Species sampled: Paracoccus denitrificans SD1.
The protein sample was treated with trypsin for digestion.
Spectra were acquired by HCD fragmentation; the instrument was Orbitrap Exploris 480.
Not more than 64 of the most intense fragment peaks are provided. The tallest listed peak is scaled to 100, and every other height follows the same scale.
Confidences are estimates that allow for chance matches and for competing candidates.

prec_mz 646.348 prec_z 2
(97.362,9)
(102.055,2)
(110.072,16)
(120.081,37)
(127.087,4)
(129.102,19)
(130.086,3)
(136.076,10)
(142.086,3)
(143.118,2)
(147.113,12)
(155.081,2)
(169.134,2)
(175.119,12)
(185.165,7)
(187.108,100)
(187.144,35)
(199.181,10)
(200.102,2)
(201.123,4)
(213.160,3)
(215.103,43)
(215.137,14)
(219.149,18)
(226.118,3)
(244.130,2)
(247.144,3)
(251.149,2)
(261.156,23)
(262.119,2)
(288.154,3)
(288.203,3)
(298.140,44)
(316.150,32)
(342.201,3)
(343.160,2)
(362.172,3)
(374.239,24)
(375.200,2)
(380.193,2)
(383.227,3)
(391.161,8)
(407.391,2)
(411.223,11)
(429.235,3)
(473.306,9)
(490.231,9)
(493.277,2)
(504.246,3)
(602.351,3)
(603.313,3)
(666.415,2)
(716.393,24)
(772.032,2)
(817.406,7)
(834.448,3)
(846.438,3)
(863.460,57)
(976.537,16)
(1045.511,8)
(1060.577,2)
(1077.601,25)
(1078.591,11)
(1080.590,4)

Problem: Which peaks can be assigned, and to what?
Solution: 147.11 y1 +K, 261.16 y2 +N, 374.24 y3 +L, 473.31 y4 +V, 602.35 y5 +E, 716.39 y6 +N, 863.46 y7 +F, 976.54 y8 +L, 1077.60 y9 +T, 215.10 b2 +DV, 316.15 b3 +T, 429.24 b4 +L, 129.10 y1-H2O, 130.09 y1-NH3, 244.13 y2-NH3, 846.44 y7-NH3, 1060.58 y9-NH3, 298.14 b3-H2O, 411.22 b4-H2O, 187.11 a2, 288.15 a3, 185.17 internal VL-CO, 187.14 internal TL-CO, 201.12 internal VT, 213.16 internal VL, 215.14 internal TL, 262.12 internal FN, 342.20 internal EVL, 343.16 internal NEV, 375.20 internal LFN, 391.16 internal FNE, 490.23 internal FNEV, 504.25 internal LFNE, 102.06 E immonium, 120.08 F immonium

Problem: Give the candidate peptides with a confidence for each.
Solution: DVTLFNEVLNK (confidence 99%)

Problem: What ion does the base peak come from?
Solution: m/z 187.108: a2, the first 2 residues (DV), charge 1+, minus CO.

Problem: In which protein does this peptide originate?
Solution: Phospholipid/glycerol acyltransferase (Pden_4054, A1B9C6), residues 237 to 247.

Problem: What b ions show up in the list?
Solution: b2, b3 and b4.